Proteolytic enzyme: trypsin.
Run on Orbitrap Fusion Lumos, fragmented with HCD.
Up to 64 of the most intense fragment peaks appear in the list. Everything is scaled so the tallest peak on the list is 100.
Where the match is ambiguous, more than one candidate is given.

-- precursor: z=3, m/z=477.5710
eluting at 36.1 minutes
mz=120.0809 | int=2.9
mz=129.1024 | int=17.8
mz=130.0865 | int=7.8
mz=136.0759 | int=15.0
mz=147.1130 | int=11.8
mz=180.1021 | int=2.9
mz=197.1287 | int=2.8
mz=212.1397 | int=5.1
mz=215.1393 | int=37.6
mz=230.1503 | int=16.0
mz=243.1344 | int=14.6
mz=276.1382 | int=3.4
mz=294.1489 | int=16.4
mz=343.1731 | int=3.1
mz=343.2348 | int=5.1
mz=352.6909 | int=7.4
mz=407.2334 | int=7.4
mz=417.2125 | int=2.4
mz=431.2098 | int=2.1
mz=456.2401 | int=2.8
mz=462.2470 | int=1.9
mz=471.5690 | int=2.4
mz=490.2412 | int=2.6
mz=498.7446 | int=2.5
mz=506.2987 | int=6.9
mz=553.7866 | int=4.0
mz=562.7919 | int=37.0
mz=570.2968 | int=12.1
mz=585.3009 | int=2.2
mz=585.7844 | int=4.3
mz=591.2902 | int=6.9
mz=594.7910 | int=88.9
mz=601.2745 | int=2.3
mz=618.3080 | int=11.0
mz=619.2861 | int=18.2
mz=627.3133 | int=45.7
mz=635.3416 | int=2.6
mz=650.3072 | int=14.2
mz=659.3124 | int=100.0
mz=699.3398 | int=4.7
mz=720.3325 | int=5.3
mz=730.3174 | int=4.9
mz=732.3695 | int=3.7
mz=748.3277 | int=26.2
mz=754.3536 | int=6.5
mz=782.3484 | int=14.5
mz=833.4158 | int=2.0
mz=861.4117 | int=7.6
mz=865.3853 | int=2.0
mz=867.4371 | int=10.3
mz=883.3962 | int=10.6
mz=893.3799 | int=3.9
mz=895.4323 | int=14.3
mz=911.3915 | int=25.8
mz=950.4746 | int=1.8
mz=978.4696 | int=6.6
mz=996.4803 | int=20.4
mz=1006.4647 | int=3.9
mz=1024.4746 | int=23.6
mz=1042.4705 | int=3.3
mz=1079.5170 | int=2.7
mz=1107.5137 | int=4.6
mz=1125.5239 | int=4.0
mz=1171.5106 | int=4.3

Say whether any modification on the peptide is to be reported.
Yes. Mods: oxidation on M10.

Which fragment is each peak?
y1 (147.1130), y2 (294.1489), y3 (407.2334), y4 (570.2968), y5 (699.3398), y9^2 (594.7910), y10^2 (659.3124), b2 (243.1344), b5 (585.3009), b6 (732.3695), b7 (861.4117), b7^2 (431.2098), b8 (1024.4746), y1-H2O (129.1024), y1-NH3 (130.0865), y2-CH4SO (230.1503), y2-H2O (276.1382), y3-CH4SO (343.2348), y4-CH4SO (506.2987), y5-CH4SO (635.3416), y9-CH4SO^2 (562.7919), y9-H2O^2 (585.7844), y10-CH4SO^2 (627.3133), y10-H2O^2 (650.3072), b8-H2O (1006.4647), a2 (215.1393), a7 (833.4158), a8 (996.4803), prec-CH4SO^3 (456.2401), prec-H2O^3 (471.5690), int EGR (343.1731), int GREF (490.2412), immonium F (120.0809), immonium Y (136.0759)

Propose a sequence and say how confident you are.
LEGREFEYLM[+15.9949]K
P(correct): 99%

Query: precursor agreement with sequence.
From the calculated m/z, 477.5710, an error of 0.0 ppm follows.

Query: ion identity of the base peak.
m/z 659.3124 corresponds to y10^2, i.e. the last 10 residues (EGREFEYLMK), charge 2+.

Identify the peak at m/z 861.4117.
m/z 861.4117 is due to b7, that is, the first 7 residues (LEGREFE), charge 1+.

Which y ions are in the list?
y1, y2, y3, y4, y5, y9 and y10.